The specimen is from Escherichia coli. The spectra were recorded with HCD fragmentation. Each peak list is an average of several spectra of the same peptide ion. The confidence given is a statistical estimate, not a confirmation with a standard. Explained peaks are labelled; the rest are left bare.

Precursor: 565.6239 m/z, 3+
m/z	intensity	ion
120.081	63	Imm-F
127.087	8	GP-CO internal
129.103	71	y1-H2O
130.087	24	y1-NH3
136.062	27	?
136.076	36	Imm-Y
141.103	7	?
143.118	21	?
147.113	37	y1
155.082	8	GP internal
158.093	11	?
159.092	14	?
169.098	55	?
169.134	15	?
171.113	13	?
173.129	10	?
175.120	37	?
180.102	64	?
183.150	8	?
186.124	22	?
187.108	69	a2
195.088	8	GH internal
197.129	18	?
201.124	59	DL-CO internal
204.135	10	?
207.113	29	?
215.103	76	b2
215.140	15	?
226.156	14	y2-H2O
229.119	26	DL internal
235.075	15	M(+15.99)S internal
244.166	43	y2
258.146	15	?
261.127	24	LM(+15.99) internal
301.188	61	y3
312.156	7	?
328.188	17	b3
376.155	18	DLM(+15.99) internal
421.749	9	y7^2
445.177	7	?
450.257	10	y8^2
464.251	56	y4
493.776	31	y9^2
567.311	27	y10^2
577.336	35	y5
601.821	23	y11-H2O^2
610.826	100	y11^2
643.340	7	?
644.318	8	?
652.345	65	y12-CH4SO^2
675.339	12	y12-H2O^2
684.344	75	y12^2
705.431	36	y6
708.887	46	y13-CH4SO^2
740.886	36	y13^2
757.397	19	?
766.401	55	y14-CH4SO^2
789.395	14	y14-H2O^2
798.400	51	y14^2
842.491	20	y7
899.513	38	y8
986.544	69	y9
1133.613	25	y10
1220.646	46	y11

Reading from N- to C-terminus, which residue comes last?
Lysine, symbol K.

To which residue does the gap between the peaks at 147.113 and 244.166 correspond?
Between the peaks lies a gap of 97.053, matching proline (P), for which the residue mass is 97.053.

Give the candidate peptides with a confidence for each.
{"VDLM(+15.99)SFSGHKIYGPK": "very high, 99%"}

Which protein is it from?
Cysteine desulfurase IscS (iscS, P0A6B7), residues 197 to 211.

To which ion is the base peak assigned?
m/z 610.826 is identified as y11^2, representing the last 11 residues (SFSGHKIYGPK), charge 2+.

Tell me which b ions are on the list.
b2 and b3.